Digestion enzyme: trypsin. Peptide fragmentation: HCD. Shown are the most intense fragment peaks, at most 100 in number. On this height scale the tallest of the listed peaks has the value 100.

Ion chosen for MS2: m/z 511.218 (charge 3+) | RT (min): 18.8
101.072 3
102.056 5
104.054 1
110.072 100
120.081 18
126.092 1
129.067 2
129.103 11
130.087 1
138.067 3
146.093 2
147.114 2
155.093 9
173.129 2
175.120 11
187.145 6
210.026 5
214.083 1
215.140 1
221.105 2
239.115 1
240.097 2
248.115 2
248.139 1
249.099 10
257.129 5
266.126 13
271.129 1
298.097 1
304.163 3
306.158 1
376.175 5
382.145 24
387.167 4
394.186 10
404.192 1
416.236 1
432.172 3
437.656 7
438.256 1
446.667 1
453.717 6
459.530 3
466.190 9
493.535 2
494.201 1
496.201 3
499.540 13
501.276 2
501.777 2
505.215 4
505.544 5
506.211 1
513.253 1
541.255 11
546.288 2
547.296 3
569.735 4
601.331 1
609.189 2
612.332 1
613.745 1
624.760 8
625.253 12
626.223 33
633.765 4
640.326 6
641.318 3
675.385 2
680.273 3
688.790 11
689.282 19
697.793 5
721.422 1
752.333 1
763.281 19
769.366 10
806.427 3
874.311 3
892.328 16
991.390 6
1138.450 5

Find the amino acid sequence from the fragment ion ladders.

In neutral form, the 3+ precursor at m/z 511.218 has a mass of 1530.632 Da.

y series from the C-terminal end, starting value H2O + H+ (19.018):
y1 175.120: +156.102 = R
y2 306.158: +131.038 = M
y3 466.190: +160.032 = C(+57.02)
y4 626.223: +160.033 = C(+57.02)
y5 763.281: +137.058 = H
y6 892.328: +129.047 = E
y7 991.390: +99.062 = V
From the end of the y ladder to the whole peptide (MH+): 540.25 = a gap, left open

Here is the b series, read from the N-terminus and starting from a proton (1.007):
b2 266.126: +265.119 = a mass that would fit H + Q
b3 394.186: +128.060 = Q
b4 541.255: +147.069 = F
b5 640.326: +99.071 = V
b6 769.366: +129.040 = E

What the steps support is [265.119 Da]QFVEHC(cam)C(cam)MR; they leave the rest open.

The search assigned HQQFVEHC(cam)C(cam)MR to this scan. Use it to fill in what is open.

265.119: HQ, 265.117 by calculation
Whole peptide: calculated 1530.628 Da, measured 1530.632.

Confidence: almost certain
Peak identities: 101.07 is imm(Q), 102.06 is imm(E), 104.05 is imm(M), 110.07 is imm(H), 120.08 is imm(F), 175.12 is y1, 248.12 is b2-H2O, 249.10 is b2-NH3, 266.13 is b2, 271.13 is b4++, 298.10 is internal HC(cam), 306.16 is y2, 376.18 is b3-H2O, 382.15 is y5++, 394.19 is b3, 404.19 is internal QQF, 437.66 is y6-H2O++, 446.67 is y6++, 453.72 is b7++, 466.19 is y3, 496.20 is y7++, 505.22 is precursor-H2O+++, 505.54 is precursor-NH3+++, 541.26 is b4, 569.74 is y8++, 609.19 is y4-NH3, 613.75 is b9++, 624.76 is y9-H2O++, 625.25 is y9-NH3++, 626.22 is y4, 633.77 is y9++, 640.33 is b5, 688.79 is y10-H2O++, 689.28 is y10-NH3++, 697.79 is y10++, 752.33 is b6-NH3, 763.28 is y5, 769.37 is b6, 874.31 is y6-H2O, 892.33 is y6, 991.39 is y7